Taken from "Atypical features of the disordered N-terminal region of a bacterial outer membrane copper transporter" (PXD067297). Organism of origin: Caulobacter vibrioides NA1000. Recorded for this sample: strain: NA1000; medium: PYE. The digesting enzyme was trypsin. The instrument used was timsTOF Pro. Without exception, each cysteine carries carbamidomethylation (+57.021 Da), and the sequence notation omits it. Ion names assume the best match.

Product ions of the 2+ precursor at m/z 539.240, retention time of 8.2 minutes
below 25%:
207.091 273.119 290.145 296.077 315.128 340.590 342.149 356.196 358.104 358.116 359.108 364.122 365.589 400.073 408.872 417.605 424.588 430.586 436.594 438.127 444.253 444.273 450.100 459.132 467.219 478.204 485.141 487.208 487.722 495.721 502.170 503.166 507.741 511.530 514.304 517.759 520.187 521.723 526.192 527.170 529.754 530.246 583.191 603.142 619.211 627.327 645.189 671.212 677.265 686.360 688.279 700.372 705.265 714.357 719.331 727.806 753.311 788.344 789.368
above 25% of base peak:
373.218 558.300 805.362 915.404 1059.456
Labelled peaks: 273.12 b3+; 356.20 y3-NH3+; 373.22 y3+; 444.25 y4+; 467.22 y8++; 487.21 y9-NH3++; 495.72 y9++; 502.17 b5-H2O+; 520.19 b5+; 558.30 y5+; 677.27 a7+; 705.27 b7+; 788.34 y7-NH3+; 805.36 y7+; 915.40 y8-H2O+
Match: SGQSCNAPTR [very strong]
PTMs: only the fixed ones; Chemical formula: C40H68N16O17S; Explained intensity: 47%; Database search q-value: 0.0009; Cleavage: one end was not made by the enzyme; Residues the ladder does not order: S4-C5, P8-R10